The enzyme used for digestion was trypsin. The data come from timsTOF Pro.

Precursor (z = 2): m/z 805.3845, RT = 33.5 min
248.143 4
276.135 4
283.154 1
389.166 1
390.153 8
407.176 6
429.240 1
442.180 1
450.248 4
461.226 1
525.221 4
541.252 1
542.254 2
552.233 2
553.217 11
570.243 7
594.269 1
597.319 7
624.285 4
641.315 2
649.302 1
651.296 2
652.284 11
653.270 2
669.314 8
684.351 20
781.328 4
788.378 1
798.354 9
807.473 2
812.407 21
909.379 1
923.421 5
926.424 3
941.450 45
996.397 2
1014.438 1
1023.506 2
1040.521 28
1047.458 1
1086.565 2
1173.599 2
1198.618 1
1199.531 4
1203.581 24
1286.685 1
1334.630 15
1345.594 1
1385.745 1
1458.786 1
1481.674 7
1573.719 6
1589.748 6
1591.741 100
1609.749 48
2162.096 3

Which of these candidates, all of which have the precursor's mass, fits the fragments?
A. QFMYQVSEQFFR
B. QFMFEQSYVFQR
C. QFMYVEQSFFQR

Answer: C
For the b and y ions, the match counts are 8 for A, 6 for B and 15 for C.

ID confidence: high
Peak assignments:
450.248  y3
597.319  y4
684.351  y5
812.407  y6
941.450  y7
1040.521  y8
1203.581  y9
1334.630  y10
1481.674  y11
276.135  b2
407.176  b3
570.243  b4
669.314  b5
798.354  b6
926.424  b7
1023.506  y8-NH3
389.166  b3-H2O
390.153  b3-NH3
552.233  b4-H2O
553.217  b4-NH3
651.296  b5-H2O
652.284  b5-NH3
781.328  b6-NH3
909.379  b7-NH3
248.143  a2
641.315  a5
1609.749  p
442.180  FMY internal
541.252  FMYV internal